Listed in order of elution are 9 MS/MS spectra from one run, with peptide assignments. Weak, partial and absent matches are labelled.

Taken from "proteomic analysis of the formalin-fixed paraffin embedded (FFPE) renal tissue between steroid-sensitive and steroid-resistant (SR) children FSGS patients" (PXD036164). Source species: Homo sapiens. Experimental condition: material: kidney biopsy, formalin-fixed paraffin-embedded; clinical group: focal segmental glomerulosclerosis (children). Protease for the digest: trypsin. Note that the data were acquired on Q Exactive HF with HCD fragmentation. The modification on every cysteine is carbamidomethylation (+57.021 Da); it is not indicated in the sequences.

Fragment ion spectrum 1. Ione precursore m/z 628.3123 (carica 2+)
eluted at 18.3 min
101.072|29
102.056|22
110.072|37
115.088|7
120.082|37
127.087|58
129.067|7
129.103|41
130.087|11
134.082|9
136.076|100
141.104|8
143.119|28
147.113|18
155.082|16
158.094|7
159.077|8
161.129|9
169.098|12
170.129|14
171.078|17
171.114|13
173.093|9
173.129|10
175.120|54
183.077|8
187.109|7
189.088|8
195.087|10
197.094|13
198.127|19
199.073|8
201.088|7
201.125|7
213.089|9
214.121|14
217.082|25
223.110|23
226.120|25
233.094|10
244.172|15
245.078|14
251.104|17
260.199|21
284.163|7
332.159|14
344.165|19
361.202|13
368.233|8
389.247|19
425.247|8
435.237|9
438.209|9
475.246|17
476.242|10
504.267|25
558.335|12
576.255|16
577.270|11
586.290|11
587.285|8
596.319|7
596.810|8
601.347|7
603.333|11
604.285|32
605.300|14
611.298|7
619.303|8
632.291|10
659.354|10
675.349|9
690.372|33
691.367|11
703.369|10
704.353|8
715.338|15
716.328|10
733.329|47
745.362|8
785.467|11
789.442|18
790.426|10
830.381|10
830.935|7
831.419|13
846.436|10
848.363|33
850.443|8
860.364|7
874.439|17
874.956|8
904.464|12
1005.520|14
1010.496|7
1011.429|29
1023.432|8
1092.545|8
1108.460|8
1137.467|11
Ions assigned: no ion series assigned
Leading candidate: unassigned

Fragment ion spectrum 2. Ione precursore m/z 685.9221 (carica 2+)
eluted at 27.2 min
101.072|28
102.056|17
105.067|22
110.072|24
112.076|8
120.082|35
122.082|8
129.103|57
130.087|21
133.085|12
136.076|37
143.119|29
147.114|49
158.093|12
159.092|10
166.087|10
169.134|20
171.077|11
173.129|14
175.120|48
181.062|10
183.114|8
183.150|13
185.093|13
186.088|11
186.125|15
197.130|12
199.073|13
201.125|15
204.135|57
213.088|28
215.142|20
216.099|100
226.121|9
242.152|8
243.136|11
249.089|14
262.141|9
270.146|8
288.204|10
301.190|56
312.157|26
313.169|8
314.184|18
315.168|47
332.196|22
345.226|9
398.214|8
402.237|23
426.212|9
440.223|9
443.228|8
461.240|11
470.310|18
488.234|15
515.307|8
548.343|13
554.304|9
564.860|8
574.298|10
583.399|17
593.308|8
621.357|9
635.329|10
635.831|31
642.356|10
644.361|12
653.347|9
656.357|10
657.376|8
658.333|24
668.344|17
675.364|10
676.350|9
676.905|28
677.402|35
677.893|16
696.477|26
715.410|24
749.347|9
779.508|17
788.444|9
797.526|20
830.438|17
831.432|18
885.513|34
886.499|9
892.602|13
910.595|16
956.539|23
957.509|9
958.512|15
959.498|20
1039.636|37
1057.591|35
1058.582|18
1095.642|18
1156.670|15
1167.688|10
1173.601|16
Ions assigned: 101.072 imm(Q) | 102.056 a1 | 129.103 y1-H2O | 130.087 y1-NH3 | 147.114 y1 | 186.125 y2-H2O | 204.135 y2 | 215.142 a2 | 243.136 b2 | 314.184 y3-H2O | 315.168 y3-NH3 | 332.196 y3 | 443.228 y4-H2O | 461.240 y4 | 564.860 y10^2 | 658.333 y6-NH3 | 675.364 y6 | 676.905 prec-H2O^2 | 677.402 prec-NH3^2 | 696.477 b6 | 779.508 b7-H2O | 788.444 y7 | 797.526 b7 | 892.602 b8-H2O | 910.595 b8 | 1039.636 b9 | 1167.688 b10
Leading candidate: EIAK(me2)LITLEQGK (confidence 85%)
Chemical formula: C62H111N15O19

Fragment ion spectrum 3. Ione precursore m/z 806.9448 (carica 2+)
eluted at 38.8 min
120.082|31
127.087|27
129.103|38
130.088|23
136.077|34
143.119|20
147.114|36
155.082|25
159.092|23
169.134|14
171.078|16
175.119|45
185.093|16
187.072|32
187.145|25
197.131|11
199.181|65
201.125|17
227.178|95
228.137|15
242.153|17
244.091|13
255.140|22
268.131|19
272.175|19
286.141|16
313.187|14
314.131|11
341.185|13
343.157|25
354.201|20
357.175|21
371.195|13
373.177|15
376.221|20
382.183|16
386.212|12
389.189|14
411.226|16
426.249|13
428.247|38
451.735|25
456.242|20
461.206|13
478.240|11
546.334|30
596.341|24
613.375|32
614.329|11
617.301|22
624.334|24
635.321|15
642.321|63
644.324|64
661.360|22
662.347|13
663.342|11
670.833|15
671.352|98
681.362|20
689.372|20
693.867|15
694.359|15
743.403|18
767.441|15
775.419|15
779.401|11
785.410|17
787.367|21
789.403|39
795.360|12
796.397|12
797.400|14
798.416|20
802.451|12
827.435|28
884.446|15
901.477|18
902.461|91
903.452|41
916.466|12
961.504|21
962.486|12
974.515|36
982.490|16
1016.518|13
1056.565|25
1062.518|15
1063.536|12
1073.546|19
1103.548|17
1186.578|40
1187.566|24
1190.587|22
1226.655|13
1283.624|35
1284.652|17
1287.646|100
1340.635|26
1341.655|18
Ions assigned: 120.082 imm(F) | 175.119 y1 | 199.181 a2 | 227.178 b2 | 268.131 internal-PTS-H2O | 286.141 internal-PTS | 386.212 y3 | 461.206 internal-PSEF | 614.329 b11^2 | 617.301 internal-PSEFK(fo) | 635.321 y11-H2O^2 | 644.324 y11^2 | 671.352 y6 | 693.867 y12^2 | 798.416 prec-NH3^2 | 827.435 y7 | 974.515 y8 | 1103.548 y9 | 1190.587 y10 | 1287.646 y11
Leading candidate: LIVPSEFK(fo)PTSPNR (confidence 90%)
Chemical formula: C73H117N19O22

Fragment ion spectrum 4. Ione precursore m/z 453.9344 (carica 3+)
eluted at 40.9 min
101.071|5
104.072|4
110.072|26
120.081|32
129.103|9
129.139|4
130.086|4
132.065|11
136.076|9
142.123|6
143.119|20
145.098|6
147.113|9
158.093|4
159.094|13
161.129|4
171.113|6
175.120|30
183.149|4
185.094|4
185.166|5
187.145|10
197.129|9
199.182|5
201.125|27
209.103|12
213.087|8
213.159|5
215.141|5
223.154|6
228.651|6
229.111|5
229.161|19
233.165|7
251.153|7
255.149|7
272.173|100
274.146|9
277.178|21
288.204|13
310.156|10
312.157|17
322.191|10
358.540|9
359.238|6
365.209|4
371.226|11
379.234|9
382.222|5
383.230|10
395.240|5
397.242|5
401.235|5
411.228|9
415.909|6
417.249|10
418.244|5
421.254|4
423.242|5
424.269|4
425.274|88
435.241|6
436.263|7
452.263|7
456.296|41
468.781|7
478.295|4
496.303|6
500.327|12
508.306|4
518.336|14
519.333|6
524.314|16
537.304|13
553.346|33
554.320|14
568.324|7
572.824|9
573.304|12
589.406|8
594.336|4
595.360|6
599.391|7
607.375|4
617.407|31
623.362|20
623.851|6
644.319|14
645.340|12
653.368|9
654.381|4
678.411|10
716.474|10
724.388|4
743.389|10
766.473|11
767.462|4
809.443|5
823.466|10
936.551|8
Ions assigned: 120.081 imm(F) | 129.139 a1 | 158.093 y1-NH3 | 159.094 imm(W) | 175.120 y1 | 255.149 y2-NH3 | 272.173 y2 | 478.295 b8-H2O^2 | 500.327 b4-H2O | 518.336 b4 | 589.406 a5 | 599.391 b5-H2O | 617.407 b5 | 644.319 y5 | 716.474 b6 | 743.389 y6
Leading candidate: K(me2)LFTVVAWDPR (confidence 55%)

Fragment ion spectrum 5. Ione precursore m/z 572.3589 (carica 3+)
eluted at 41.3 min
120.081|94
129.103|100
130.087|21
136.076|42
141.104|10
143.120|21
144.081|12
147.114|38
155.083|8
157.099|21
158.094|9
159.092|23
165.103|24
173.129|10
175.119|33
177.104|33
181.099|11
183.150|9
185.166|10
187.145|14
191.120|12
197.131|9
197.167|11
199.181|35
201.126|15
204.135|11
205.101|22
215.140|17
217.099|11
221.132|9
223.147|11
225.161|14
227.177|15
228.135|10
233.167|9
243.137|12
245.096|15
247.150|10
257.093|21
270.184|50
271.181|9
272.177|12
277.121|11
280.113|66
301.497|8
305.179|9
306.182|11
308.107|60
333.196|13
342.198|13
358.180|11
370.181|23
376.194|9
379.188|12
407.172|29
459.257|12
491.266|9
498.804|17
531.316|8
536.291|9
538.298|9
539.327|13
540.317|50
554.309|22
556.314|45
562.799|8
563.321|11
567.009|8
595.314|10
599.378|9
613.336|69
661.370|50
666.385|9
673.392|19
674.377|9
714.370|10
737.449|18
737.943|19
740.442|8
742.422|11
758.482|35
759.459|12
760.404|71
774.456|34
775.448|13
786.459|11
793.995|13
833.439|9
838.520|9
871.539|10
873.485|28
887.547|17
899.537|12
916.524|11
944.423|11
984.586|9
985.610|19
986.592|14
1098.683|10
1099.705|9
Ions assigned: 120.081 imm(F) | 129.103 y1-H2O | 130.087 y1-NH3 | 147.114 y1 | 204.135 y2 | 225.161 b2-NH3 | 305.179 y3 | 599.378 y11^2 | 737.449 y13^2 | 758.482 y7 | 793.995 y14^2 | 985.610 y9 | 1098.683 y10
Leading candidate: KIEFVLNLPK(me2)TVTGK (confidence 35%)

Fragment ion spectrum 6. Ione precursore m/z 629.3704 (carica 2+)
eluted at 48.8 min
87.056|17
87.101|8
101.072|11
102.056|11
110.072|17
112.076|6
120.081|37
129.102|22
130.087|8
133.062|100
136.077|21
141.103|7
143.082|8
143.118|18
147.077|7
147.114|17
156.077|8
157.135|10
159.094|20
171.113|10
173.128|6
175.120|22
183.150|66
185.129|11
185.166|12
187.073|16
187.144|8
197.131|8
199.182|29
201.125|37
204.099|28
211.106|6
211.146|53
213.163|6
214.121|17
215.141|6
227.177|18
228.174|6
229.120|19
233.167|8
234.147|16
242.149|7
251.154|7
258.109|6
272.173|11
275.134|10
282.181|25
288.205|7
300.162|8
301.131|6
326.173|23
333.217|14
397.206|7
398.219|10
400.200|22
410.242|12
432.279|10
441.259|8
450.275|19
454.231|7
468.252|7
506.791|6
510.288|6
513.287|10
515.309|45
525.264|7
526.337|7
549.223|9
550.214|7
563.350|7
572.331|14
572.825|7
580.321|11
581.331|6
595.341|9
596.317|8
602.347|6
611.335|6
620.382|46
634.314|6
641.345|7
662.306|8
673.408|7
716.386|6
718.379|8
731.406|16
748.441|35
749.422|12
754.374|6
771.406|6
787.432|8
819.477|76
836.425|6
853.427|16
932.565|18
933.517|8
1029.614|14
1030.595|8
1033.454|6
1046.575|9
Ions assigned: 101.072 imm(Q) | 120.081 imm(F) | 147.077 y1 | 201.125 a2 | 211.106 b2-H2O | 229.120 b2 | 282.181 internal-PLA | 326.173 b3 | 410.242 y7^2 | 450.275 y3 | 506.791 y9-NH3^2 | 510.288 b5 | 515.309 y9^2 | 563.350 y4 | 620.382 y5 | 731.406 y6-NH3 | 748.441 y6 | 819.477 y7 | 932.565 y8 | 1029.614 y9
Leading candidate: DLPLAQGIK(me2)FQ (confidence 85%)
Chemical formula: C59H96N14O16

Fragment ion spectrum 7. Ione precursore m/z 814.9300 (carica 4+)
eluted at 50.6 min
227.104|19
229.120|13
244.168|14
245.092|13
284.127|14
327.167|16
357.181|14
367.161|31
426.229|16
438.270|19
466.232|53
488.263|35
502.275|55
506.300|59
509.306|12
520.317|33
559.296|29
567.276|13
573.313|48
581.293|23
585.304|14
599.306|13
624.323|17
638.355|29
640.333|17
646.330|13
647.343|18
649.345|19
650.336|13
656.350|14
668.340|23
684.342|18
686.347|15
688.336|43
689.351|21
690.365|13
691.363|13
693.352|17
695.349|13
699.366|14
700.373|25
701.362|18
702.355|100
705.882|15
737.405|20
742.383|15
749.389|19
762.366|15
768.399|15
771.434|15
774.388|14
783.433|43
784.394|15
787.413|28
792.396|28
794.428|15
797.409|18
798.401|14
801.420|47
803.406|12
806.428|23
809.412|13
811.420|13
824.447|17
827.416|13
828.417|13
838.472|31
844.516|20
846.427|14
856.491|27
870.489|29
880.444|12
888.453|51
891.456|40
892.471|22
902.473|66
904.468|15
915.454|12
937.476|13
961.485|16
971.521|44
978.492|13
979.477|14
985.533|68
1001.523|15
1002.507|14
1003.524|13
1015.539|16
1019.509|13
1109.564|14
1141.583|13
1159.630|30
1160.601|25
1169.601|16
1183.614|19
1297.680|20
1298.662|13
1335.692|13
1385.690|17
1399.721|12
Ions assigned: no ion series assigned
Leading candidate: unassigned

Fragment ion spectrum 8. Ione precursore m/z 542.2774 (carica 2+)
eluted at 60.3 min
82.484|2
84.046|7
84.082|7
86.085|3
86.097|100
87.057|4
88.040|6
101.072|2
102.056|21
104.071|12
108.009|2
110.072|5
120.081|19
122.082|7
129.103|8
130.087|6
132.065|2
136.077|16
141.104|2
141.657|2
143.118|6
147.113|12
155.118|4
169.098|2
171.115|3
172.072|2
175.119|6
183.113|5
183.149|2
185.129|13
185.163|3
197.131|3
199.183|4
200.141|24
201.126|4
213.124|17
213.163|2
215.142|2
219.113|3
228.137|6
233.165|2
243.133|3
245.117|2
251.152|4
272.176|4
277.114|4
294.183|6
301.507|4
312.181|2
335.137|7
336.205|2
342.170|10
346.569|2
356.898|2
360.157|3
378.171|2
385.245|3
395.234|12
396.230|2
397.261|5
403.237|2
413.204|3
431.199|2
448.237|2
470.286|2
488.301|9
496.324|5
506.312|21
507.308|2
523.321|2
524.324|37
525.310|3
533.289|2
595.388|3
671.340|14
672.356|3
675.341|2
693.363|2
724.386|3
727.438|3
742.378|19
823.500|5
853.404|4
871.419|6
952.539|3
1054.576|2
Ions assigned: 84.046 imm(E-H2O) | 84.082 imm(K-NH3) | 86.097 imm(L/I) | 102.056 imm(E) | 120.081 imm(F) | 129.103 y1-H2O | 130.087 y1-NH3 | 147.113 y1 | 185.129 a2 | 213.124 b2 | 219.113 internal-AF | 243.133 internal-LE | 294.183 y2 | 342.170 b3 | 395.234 y3 | 413.204 b4 | 671.340 y5 | 742.378 y6 | 853.404 y7-H2O | 871.419 y7
Leading candidate: (fo)-ALEAFETFK (confidence 85%)
Chemical formula: C51H74N10O16

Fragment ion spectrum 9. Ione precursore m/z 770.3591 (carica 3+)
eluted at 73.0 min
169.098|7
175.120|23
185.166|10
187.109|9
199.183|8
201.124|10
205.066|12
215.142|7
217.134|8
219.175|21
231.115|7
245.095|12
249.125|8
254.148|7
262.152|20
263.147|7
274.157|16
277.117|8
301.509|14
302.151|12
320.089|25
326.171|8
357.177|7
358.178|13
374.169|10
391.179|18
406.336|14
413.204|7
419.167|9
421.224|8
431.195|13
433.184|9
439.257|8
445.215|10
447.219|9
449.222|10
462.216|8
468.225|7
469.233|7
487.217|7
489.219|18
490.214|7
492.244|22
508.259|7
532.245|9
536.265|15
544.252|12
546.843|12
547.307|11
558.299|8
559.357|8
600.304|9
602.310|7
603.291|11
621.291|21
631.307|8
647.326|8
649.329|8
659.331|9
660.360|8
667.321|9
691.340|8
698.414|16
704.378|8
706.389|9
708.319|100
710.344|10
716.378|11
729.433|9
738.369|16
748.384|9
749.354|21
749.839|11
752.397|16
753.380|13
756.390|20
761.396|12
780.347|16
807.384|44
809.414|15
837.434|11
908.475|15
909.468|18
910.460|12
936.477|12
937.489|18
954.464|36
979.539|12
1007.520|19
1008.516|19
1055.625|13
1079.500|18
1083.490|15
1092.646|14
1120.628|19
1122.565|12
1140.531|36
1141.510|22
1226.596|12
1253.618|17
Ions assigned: 175.120 y1 | 249.125 a2 | 262.152 y2 | 277.117 b2 | 302.151 internal-FPG | 374.169 b3 | 431.195 b4 | 445.215 internal-SPM(ox)L | 449.222 internal-FPGF | 492.244 y4 | 621.291 y5 | 708.319 y6 | 749.354 y13^2 | 807.384 y7 | 954.464 y8 | 1083.490 y9 | 1140.531 y10 | 1253.618 y11
Leading candidate: (fo)-TFPGFFSPM(ox)LGEFVSETESR (confidence 40%); (fo)-TFPGFFSP(ox)MLGEFVSETESR (confidence 15%)
The peaks do not settle the modification site.